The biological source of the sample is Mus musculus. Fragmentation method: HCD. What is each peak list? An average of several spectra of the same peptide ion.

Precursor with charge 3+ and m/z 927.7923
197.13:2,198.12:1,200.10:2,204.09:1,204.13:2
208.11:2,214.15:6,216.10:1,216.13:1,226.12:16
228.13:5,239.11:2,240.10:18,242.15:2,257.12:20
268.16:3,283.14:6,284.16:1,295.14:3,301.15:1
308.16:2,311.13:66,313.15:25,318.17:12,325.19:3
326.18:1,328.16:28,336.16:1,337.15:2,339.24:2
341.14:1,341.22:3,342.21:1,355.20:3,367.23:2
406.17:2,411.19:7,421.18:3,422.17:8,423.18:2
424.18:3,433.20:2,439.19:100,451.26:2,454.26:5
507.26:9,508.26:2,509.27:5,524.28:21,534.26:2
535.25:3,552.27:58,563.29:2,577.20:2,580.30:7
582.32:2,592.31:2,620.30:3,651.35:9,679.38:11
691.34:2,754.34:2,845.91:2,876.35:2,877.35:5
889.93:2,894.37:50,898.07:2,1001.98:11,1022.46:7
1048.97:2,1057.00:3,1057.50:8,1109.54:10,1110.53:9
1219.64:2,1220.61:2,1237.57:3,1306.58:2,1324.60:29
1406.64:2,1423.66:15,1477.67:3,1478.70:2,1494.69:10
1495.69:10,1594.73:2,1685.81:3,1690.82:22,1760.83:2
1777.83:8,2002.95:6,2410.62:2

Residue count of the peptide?
Length: 26 residues.

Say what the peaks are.
197.13 (internal PV), 198.12 (internal QP-CO), 200.10 (internal AQ), 204.13 (y2), 214.15 (internal QI-CO), 216.10 (internal QS), 216.13 (internal SK), 226.12 (internal QP), 228.13 (internal VQ), 242.15 (internal QI), 257.12 (internal QQ), 268.16 (internal PVA), 283.14 (a3), 284.16 (internal SPV), 295.14 (internal PQS-H2O), 301.15 (y3-NH3), 311.13 (b3), 313.15 (internal PQS), 318.17 (y3), 325.19 (internal VQP), 328.16 (internal AQQ), 341.22 (internal QIV), 355.20 (internal SPVA), 367.23 (internal PVAV), 411.19 (a4), 421.18 (b4-H2O), 422.17 (b4-NH3), 433.20 (y4), 439.19 (b4), 454.26 (internal PVAVS), 509.27 (internal PQSPV), 524.28 (a5), 534.26 (b5-H2O), 535.25 (b5-NH3), 552.27 (b5), 577.20 (internal PGC(cam)FD), 580.30 (internal PQSPVA), 582.32 (internal PVAVSQ), 651.35 (b6), 845.91 (y16^2), 876.35 (y8-H2O), 877.35 (y8-NH3), 894.37 (y8), 1001.98 (y19^2), 1022.46 (y9), 1057.00 (y20-H2O^2), 1057.50 (y20-NH3^2), 1237.57 (y11), 1306.58 (y12-H2O), 1324.60 (y12), 1406.64 (y13-NH3), 1423.66 (y13), 1477.67 (y14-NH3), 1494.69 (y14), 1495.69 (y14 isotope), 1690.82 (y16), 1760.83 (y17-NH3), 1777.83 (y17), 2002.95 (y19)

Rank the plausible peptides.
Q(pyro)AQQIVQPQSPVAVSQSKPGC(cam)FDNGK
Conf.: firm

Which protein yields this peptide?
Fibronectin (Fn1, P11276), residues 33 to 58.